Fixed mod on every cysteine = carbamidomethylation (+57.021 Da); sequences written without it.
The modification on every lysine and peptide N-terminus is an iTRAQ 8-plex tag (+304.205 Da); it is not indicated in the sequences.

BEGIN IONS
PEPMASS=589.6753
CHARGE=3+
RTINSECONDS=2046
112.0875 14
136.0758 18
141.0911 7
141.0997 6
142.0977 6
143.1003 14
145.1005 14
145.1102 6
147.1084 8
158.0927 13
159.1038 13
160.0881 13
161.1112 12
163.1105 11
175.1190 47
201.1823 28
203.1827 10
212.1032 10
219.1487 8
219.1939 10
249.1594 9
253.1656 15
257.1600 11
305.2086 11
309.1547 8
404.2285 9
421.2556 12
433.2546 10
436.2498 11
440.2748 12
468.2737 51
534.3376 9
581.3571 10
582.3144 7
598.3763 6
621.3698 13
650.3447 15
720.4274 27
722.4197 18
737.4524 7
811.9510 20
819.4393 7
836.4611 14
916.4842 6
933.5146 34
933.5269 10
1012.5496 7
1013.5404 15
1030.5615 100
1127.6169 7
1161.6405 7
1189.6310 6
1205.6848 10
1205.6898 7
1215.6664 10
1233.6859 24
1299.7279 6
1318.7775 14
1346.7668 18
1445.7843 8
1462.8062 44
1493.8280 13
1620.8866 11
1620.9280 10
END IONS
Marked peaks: y1 at 175.1190; y3 at 421.2556; y4 at 534.3376; y5 at 621.3698; y6 at 722.4197; y7 at 836.4611; y8 at 933.5146; y9 at 1030.5615; y11 at 1299.7279; b1 at 468.2737; b2 at 581.3571; b3 at 737.4524; b8 at 1233.6859; b9 at 1346.7668; b10 at 1493.8280; y1-17 at 158.0927; y2-17 at 257.1600; y3-17 at 404.2285; y7-17 at 819.4393; y8-17 at 916.4842; y9-18 at 1012.5496; y9-17 at 1013.5404; b3-17 at 720.4274; b8-18 at 1215.6664; a1 at 440.2748; a8 at 1205.6898; a9 at 1318.7775; internal PN at 212.1032; internal PPN at 309.1547; immonium R-17 at 112.0875; immonium Y at 136.0758; tag ion at 305.2086
What it could be:
* YLRPPNTSLFVR | 99%
PTMs: only the fixed ones | Monoisotopic mass: 1766.0146 Da | Precursor mass error: -5.9 ppm | Backbone bonds with an ion: 11 of 11 | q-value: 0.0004

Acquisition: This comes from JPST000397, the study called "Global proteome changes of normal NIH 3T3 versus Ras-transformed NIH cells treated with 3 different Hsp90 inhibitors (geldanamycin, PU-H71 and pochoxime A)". The biological source of the sample is Mus musculus. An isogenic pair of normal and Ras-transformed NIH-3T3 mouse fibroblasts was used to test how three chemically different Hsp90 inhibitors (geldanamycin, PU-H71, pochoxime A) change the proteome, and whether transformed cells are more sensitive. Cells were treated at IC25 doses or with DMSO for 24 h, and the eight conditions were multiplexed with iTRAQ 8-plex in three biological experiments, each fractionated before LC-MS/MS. Sample conditions: material: cultured fibroblast cells; time: 24 h treatment; medium: DMEM with 10% fetal bovine serum; mixed in run: normal NIH-3T3 and Ras-transformed NIH-3T3 cells treated with vehicle (DMSO), geldanamycin, PU-H71 or pochoxime A. Protease used: trypsin. Spectrometer: TripleTOF 5600.